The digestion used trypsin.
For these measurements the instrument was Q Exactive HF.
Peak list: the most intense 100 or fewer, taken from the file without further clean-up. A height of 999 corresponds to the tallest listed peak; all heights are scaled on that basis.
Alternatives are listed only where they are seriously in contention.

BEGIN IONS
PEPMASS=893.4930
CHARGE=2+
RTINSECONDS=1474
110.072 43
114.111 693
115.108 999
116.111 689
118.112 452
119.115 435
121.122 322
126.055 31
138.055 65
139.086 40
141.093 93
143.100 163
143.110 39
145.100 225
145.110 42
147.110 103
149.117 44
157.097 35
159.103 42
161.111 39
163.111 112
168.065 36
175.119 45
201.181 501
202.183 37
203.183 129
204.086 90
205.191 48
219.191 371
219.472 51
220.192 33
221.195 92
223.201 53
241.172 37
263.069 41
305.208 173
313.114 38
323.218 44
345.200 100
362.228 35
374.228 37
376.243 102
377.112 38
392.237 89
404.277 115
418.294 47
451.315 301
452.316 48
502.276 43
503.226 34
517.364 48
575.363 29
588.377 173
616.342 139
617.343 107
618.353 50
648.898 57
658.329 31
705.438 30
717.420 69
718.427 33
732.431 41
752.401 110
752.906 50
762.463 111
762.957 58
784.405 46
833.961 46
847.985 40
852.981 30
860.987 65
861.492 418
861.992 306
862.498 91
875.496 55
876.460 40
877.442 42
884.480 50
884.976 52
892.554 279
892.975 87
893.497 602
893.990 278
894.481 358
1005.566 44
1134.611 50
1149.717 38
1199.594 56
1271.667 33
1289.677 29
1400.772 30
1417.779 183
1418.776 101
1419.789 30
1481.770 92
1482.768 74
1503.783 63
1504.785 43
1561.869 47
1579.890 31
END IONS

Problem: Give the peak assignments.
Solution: 110.072 = imm(H), 114.111 = reporter, 115.108 = reporter, 116.111 = reporter, 118.112 = reporter, 119.115 = reporter, 121.122 = reporter, 263.069 = b2, 313.114 = b3-CH4SO, 377.112 = b3, 451.315 = y1, 452.316 = y1 isotope, 575.363 = y4^2+, 588.377 = y2, 648.898 = y5^2+, 705.438 = y6^2+, 717.420 = y3, 718.427 = y3 isotope, 762.463 = y7^2+, 861.492 = precursor-CH4SO^2+, 861.992 = precursor-CH4SO^2+ isotope, 862.498 = precursor-CH4SO^2+ 2nd isotope, 884.480 = precursor-H2O^2+, 884.976 = precursor-H2O^2+ isotope, 893.497 = precursor^2+, 1005.566 = b6-CH4SO, 1134.611 = b7-CH4SO, 1149.717 = y4, 1271.667 = b8-CH4SO

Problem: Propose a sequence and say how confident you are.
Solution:
#1 M(ox)DNIFK(itraq8)EHK(itraq8) (prob. 0.99)

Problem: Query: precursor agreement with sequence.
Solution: Calculated m/z: 893.4925; error: +0.6 ppm.

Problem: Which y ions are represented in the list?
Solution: y1, y2, y3, y4, y5, y6 and y7.

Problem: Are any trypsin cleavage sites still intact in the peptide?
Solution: The peptide has 1, after K6.